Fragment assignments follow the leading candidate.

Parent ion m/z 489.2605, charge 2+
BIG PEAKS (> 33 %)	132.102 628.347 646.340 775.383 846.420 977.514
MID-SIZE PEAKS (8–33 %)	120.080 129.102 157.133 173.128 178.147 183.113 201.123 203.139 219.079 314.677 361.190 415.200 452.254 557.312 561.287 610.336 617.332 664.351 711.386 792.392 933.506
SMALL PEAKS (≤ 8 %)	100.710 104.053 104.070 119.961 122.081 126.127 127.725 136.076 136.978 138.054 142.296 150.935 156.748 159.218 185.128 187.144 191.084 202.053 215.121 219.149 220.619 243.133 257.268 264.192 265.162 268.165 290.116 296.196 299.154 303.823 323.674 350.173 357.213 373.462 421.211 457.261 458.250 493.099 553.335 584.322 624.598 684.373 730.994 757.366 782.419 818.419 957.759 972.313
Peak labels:
132.10: y1
203.14: y2
350.17: y3
421.21: y4
617.33: y6
361.19: b3
557.31: b5
628.35: b6
314.68: b6(2+)
775.38: b7
846.42: b8
185.13: y2-H2O
357.21: y4-CH4SO
553.34: y6-CH4SO
684.37: y7-CH4SO
220.62: b4-H2O(2+)
610.34: b6-H2O
711.39: b7-CH4SO
757.37: b7-H2O
782.42: b8-CH4SO
415.20: b8-NH3(2+)
457.26: parent-CH4SO(2+)
977.51: parent
191.08: internal AM(+15.99)-CO
219.08: internal AM(+15.99)
268.17: internal PVA
290.12: internal AM(+15.99)A
104.05: immonium M
Candidate sequences:
1. KTMPVAM(+15.99)AL (confidence 0.99)
PTMs: oxidation on M7
Molecular formula: C42H76N10O12S2
Monoisotopic mass: 976.5086 Da
Error: -2.2 ppm
Explained intensity: 60%
Cleavages seen: 5 of 8
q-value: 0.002
Protein match: Transcription initiation factor TFIID subunit 2 (TAF2, Q6P1X5)
Taxon: Homo sapiens
Observed mass: 976.506 Da
Order not fixed by the main ion series: K1-M3, P4-V5

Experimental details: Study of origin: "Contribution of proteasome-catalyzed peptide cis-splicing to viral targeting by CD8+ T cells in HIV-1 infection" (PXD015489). The sample originates from Homo sapiens. Experimental condition: strain: CD4.221 HLA-C*03:03 transfectant; material: B cell line cells; treatment: HIV-1 NL4-3 infection; extract: HLA class I-bound peptides (W6/32 immunoprecipitation). Protease digestion: not performed. The peptides were measured on Orbitrap Fusion Lumos.